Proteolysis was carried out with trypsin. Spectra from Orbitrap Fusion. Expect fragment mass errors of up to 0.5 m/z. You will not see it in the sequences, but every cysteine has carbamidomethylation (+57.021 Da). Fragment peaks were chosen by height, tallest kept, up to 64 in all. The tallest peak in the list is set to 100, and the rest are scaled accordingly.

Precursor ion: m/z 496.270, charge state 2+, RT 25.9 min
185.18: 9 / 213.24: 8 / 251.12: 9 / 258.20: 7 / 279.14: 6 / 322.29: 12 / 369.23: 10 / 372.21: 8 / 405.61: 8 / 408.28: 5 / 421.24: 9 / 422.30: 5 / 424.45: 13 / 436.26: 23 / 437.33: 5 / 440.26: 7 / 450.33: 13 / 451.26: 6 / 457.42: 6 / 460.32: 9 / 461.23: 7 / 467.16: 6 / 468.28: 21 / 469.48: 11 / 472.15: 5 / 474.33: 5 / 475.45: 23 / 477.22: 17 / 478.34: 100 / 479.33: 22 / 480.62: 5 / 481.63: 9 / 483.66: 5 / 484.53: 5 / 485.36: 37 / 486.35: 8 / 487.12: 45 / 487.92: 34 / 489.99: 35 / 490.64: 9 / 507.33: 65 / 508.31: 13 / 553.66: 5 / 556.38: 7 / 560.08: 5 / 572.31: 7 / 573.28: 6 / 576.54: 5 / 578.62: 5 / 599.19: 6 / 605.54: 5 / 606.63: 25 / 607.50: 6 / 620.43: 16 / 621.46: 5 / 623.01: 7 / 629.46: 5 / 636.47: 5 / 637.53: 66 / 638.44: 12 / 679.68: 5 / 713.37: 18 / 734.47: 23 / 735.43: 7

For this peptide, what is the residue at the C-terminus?
R, that is, arginine.

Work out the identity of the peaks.
322.29 y2, 436.26 y3, 507.33 y4, 620.43 y5, 734.47 y6, 424.45 y7++, 258.20 b3, 372.21 b4, 485.36 b5, 556.38 b6, 468.28 b5-NH3, 487.12 p-H2O++, 437.33 y3 M+1, 486.35 b5 M+1, 508.31 y4 M+1, 621.46 y5 M+1, 735.43 y6 M+1

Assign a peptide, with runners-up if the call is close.
SGLNIANFR 99%

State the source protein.
Lanosterol 14-alpha demethylase (CYP51A1, A0A3Q2I212), residues 237 to 245; number of other genes with the same peptide: 1.

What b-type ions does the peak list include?
b3, b4, b5 and b6.